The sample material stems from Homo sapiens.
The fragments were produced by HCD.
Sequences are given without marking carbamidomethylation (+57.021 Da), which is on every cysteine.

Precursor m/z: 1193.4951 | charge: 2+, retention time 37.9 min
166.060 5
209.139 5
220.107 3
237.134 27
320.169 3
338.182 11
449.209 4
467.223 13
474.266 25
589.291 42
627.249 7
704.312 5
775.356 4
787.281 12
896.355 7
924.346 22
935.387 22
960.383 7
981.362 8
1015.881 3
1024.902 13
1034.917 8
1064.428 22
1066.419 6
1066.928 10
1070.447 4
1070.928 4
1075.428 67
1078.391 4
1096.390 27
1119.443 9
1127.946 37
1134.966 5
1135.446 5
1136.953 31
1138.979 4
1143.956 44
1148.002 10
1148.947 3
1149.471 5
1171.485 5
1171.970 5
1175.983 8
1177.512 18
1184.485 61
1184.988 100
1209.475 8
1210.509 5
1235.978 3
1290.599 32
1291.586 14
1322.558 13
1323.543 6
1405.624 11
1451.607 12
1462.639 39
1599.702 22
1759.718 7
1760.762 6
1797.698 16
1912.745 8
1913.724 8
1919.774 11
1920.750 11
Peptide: VHTECCHGDLLECADDRADL [99%]
Modified residues: only the fixed ones
Chemical formula: C94H148N30O37S3
Calculated monoisotopic mass: 2384.9784 Da
Precursor error: -1.1 ppm
Bonds covered: 19 of 19
Protein match: Albumin (ALB, P02768)
Protein positions: 265-284
Protein's organism: Homo sapiens
Order not shown by the fragments: none
Fragment assignments:
y4 474.266
y5 589.291
y6 704.312
y7 775.356
y8 935.387
y9 1064.428
y10 1177.512
y11 1290.599
y12 1405.624
y13 1462.639
y14 1599.702
y15 1759.718
y16 1919.774
y16++ 960.383
y17++ 1024.902
y18++ 1075.428
y19++ 1143.956
b2 237.134
b3 338.182
b4 467.223
b5 627.249
b6 787.281
b7 924.346
b8 981.362
b9 1096.390
b10 1209.475
b11 1322.558
b12 1451.607
b15 1797.698
b16 1912.745
b17++ 1034.917
b18++ 1070.447
b19++ 1127.946
y18-H2O++ 1066.419
y18-NH3++ 1066.928
y19-H2O++ 1134.966
y19-NH3++ 1135.446
b3-H2O 320.169
b4-H2O 449.209
b9-H2O 1078.391
b19-NH3++ 1119.443
a2 209.139
prec-H2O++ 1184.485
prec-NH3++ 1184.988